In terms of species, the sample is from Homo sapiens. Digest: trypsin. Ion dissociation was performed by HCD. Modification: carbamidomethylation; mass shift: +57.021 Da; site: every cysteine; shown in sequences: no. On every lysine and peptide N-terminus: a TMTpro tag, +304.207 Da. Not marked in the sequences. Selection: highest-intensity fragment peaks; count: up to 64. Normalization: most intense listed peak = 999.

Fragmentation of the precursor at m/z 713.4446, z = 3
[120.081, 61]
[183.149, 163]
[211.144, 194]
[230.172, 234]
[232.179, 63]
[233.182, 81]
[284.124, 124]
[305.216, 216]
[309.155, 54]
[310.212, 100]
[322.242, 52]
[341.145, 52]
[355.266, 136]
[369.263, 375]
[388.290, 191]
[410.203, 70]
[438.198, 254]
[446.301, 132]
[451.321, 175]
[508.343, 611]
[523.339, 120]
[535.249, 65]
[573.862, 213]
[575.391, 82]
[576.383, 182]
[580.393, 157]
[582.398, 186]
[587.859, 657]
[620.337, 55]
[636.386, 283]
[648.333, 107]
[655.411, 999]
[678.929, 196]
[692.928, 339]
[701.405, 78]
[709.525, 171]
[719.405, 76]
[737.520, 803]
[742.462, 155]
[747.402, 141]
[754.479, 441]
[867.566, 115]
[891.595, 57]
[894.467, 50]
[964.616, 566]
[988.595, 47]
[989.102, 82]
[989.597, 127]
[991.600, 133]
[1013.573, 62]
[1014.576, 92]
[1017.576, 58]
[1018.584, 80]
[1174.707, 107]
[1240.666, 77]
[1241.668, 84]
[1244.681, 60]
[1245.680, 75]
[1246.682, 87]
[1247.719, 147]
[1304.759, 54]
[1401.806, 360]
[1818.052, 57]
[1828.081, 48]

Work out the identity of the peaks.
y(1) +K at 451.321, y(2) +G at 508.343, y(3) +F at 655.411, y(4) +V at 754.479, y(5) +L at 867.566, y(6) +P at 964.616, y(10) at 1304.759, y(11) +P at 1401.806, y(11)^2 at 701.405, b(1) +K at 737.520, b(1)^2 at 369.263, b(3) +PG at 891.595, b(3)^2 at 446.301, b(5)^2 +PG at 523.339, b(6) +E at 1174.707, b(6)^2 at 587.859, b(7)^2 +P at 636.386, b(8)^2 +L at 692.928, b(9)^2 +V at 742.462, a(1) at 709.525, internal PL-28 at 183.149, internal PL at 211.144, internal PGE at 284.124, internal PGPG at 309.155, internal PLV at 310.212, internal GPGE at 341.145, internal PGPGE at 438.198, internal PGPGEP at 535.249, immonium F at 120.081, tag ion at 305.216

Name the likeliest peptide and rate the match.
KPGPGEPLVFGK (confident)

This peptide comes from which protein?
Branched-chain-amino-acid aminotransferase, mitochondrial (BCAT2, O15382), residues 48 to 59.

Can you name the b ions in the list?
b1, b3, b5, b6, b7, b8 and b9.

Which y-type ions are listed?
y1, y2, y3, y4, y5, y6, y10 and y11.

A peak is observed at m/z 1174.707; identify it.
The peak at m/z 1174.707 belongs to b(6), i.e. the first 6 residues (KPGPGE), charge 1+.